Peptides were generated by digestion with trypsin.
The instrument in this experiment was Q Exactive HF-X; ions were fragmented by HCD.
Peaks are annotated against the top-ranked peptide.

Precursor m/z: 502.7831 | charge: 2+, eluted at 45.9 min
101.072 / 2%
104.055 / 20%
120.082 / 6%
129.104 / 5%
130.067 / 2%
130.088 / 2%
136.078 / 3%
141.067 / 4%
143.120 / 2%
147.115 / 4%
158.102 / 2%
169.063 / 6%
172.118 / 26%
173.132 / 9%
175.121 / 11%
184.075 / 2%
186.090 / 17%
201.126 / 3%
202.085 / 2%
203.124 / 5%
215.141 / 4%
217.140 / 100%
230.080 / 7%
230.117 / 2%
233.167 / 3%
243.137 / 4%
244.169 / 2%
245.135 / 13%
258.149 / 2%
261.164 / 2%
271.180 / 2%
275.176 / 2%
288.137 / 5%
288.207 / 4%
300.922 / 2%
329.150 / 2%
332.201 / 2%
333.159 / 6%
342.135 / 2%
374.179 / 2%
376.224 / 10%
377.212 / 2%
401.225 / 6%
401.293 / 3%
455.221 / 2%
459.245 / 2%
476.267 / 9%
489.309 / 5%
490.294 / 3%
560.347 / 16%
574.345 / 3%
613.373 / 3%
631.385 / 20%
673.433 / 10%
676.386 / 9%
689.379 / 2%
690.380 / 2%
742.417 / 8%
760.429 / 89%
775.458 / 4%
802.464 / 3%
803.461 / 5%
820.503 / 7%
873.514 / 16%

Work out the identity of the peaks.
175.121 = y(1) +R | 288.207 = y(2) +L | 401.293 = y(3) +L | 631.385 = y(5) +ET | 760.429 = y(6) +E | 873.514 = y(7) +I | 245.135 = b(2) +MI | 374.179 = b(3) +E | 271.180 = y(2)-NH3 | 613.373 = y(5)-H2O | 742.417 = y(6)-H2O | 217.140 = a(2) | 215.141 = TL internal | 243.137 = IE internal | 104.055 = imm M

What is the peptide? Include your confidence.
MIEETLLR
Assignment confidence: very high
Could also be: none close
Further peaks fit a co-eluting peptide: ANFLAITQK, charge 2, m/z 503.30; its peaks: 147.115 = y(1) | 186.090 = b(2) | 275.176 = y(2) | 333.159 = b(3) | 376.224 = y(3) | 489.309 = y(4) | 560.347 = y(5) | 673.433 = y(6) | 820.503 = y(7)